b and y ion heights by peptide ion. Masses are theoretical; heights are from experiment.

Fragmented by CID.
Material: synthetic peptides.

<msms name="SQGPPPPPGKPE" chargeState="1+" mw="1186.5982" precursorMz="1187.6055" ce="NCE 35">
<peak_mz>467.225 527.282 564.278 624.335 661.330 721.388 758.383 815.405 818.441 915.493 943.500 972.515 1040.552</peak_mz>
<RelativeIntensity>1 4 4 40 5 90 2 7 80 67 64 100 12</RelativeIntensity>
<ion>"b5" "y5" "b6" "y6" "b7" "y7" "b8" "b9" "y8" "y9" "b10" "y10" "b11"</ion>
</msms>

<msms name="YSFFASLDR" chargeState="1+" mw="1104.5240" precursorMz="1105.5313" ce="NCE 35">
<peak_mz>398.171 403.230 490.262 545.239 561.299 616.277 703.309 708.367 816.393 855.436 931.420 942.468</peak_mz>
<RelativeIntensity>46 14 29 20 37 27 4 60 24 100 24 26</RelativeIntensity>
<ion>"b3" "y3" "y4" "b4" "y5" "b5" "b6" "y6" "b7" "y7" "b8" "y8"</ion>
</msms>

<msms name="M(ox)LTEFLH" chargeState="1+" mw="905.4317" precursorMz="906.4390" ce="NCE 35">
<peak_mz>261.127 269.161 362.174 416.229 491.217 545.272 638.285 646.320 751.370 759.404</peak_mz>
<RelativeIntensity>4 11 12 68 56 28 84 39 100 18</RelativeIntensity>
<ion>"b2" "y2" "b3" "y3" "b4" "y4" "b5" "y5" "b6" "y6"</ion>
</msms>

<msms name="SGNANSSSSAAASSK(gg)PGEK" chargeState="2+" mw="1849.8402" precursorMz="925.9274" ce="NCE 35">
<peak_mz>330.141 333.177 430.230 444.184 494.757 530.275 617.307 618.248 672.367 704.339 711.316 759.400 759.843 761.361 788.353 792.312 796.879 846.432 852.875 863.349 882.411 917.469 934.386 988.506 1005.423 1059.543 1092.455 1146.575 1179.487 1233.607 1320.639 1407.671 1421.625 1518.678 1521.714 1704.742</peak_mz>
<RelativeIntensity>3 2 100 4 1 1 1 2 12 2 2 30 3 12 3 7 14 80 1 10 7 54 4 52 8 25 3 26 1 20 11 19 55 2 4 3</RelativeIntensity>
<ion>"b4" "y3" "y4" "b5" "y9++" "y10++" "y12++" "b7" "y5" "y14++" "b15++" "y6" "b16++" "y15++" "b17++" "b9" "y16++" "y7" "b18++" "b10" "y18++" "y8" "b11" "y9" "b12" "y10" "b13" "y11" "b14" "y12" "y13" "y14" "b15" "b16" "y15" "b18"</ion>
</msms>

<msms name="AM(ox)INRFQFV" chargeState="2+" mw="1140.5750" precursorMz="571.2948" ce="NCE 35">
<peak_mz>219.080 265.155 332.164 375.192 393.213 439.221 446.207 512.755 540.282 602.308 696.383 749.376 810.426 877.435 923.510 1024.503</peak_mz>
<RelativeIntensity>5 27 2 3 3 9 1 100 6 8 2 10 6 49 11 1</RelativeIntensity>
<ion>"b2" "y2" "b3" "b6++" "y3" "b7++" "b4" "b8++" "y4" "b5" "y5" "b6" "y6" "b7" "y7" "b8"</ion>
</msms>

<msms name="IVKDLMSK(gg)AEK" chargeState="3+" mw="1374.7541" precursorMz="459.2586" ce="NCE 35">
<peak_mz>147.113 171.131 213.160 276.155 285.186 295.169 338.685 341.255 347.193 350.707 394.223 404.205 515.292 518.261 550.810 569.366 582.308 589.330 615.332 631.842 676.362 700.406 787.438 807.403 1035.514</peak_mz>
<RelativeIntensity>5 2 11 6 3 5 19 6 20 8 3 12 4 4 10 10 100 12 12 77 38 13 2 1 1</RelativeIntensity>
<ion>"y1" "b3++" "b2" "y2" "b5++" "y4++" "y5++" "b3" "y3" "b6++" "b7++" "y6++" "b8++" "y8++" "b9++" "b5" "y9++" "y4" "b10++" "y10++" "y5" "b6" "b7" "y6" "y8"</ion>
</msms>

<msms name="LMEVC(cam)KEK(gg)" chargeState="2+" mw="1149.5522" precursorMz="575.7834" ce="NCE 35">
<peak_mz>245.132 261.156 339.666 374.174 389.200 390.198 453.721 473.243 518.293 519.241 633.273 678.324 761.368 777.392 890.411 906.435 1037.475</peak_mz>
<RelativeIntensity>37 29 4 45 4 8 23 21 71 59 9 99 7 76 27 100 4</RelativeIntensity>
<ion>"b2" "y1" "y4++" "b3" "y5++" "y2" "y6++" "b4" "y3" "y7++" "b5" "y4" "b6" "y5" "b7" "y6" "y7"</ion>
</msms>